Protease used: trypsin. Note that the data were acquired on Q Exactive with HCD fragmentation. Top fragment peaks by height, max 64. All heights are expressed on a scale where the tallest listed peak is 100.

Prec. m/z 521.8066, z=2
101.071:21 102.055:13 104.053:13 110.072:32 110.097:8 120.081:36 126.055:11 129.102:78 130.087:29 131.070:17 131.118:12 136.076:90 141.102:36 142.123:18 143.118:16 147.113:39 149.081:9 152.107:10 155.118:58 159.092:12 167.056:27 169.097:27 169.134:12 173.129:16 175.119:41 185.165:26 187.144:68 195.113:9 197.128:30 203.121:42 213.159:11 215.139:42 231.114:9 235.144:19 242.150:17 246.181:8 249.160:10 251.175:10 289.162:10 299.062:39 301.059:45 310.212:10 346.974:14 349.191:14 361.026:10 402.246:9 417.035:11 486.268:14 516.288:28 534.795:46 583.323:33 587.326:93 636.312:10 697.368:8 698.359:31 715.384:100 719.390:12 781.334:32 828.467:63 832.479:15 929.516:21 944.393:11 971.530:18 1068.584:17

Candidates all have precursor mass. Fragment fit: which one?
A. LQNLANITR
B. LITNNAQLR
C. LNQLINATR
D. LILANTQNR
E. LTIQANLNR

E, namely LTIQANLNR. The b and y ion matches total 3 for A, 3 for B, 2 for C, 3 for D and 9 for E.

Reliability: 0.99
Assignments:
| m/z | ion |
|---|---|
| 101.07 | imm(Q) |
| 175.12 | y1 |
| 187.14 | a2 |
| 197.13 | b2-18 |
| 215.14 | b2 |
| 289.16 | y2 |
| 310.21 | b3-18 |
| 402.25 | y3 |
| 516.29 | y4 |
| 587.33 | y5 |
| 698.36 | y6-17 |
| 715.38 | y6 |
| 828.47 | y7 |
| 929.52 | y8 |